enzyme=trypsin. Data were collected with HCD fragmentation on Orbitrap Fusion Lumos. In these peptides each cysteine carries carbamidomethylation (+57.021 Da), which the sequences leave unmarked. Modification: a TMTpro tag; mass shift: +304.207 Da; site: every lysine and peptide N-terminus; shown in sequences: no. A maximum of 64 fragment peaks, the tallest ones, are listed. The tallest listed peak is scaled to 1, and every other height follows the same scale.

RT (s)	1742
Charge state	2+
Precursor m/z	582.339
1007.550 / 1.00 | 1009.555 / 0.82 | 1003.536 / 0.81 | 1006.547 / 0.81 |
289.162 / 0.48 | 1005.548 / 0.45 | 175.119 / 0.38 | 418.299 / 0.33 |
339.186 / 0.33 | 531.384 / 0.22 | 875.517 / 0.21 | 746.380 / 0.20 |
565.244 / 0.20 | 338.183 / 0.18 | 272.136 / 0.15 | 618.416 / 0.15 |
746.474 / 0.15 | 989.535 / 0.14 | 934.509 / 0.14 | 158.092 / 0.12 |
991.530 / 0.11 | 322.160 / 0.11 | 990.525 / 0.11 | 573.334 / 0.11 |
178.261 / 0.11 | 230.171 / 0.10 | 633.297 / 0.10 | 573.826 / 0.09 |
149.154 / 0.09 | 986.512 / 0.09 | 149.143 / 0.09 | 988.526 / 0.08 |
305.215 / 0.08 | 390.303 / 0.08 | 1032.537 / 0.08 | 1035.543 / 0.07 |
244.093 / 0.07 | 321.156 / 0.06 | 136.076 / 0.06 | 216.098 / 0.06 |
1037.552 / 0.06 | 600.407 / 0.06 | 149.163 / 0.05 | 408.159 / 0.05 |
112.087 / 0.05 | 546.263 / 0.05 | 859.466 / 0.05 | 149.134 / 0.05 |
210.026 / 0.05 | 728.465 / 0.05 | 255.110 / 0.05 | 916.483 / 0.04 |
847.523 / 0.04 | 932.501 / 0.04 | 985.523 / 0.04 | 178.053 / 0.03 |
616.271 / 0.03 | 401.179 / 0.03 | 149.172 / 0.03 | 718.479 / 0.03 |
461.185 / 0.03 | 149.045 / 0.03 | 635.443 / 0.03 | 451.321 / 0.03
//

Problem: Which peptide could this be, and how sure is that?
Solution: LLSQENR, probability 0.99

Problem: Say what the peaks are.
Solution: {"immonium R-NH3": 112.087, "y1-NH3": 158.092, "y1": 175.119, "y2-NH3": 272.136, "y2": 289.162, "whole tag": 305.215, "a1": 390.303, "y3-NH3": 401.179, "b1": 418.299, "b2": 531.384, "y4": 546.263, "precursor-H2O++": 573.334, "precursor-NH3++": 573.826, "b3-H2O": 600.407, "y5-NH3": 616.271, "b3": 618.416, "y5": 633.297, "a4": 718.479, "b4-H2O": 728.465, "y6": 746.380, "b4": 746.474, "a5": 847.523, "b5": 875.517}

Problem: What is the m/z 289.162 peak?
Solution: The ion at m/z 289.162 is y2, corresponding to the last 2 residues (NR), charge 1+.

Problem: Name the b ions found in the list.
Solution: b1, b2, b3, b4 and b5.

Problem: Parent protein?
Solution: Glycogen debranching enzyme (Agl, F8VPN4), residues 316 to 322.

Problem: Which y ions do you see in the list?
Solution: y1, y2, y4, y5 and y6.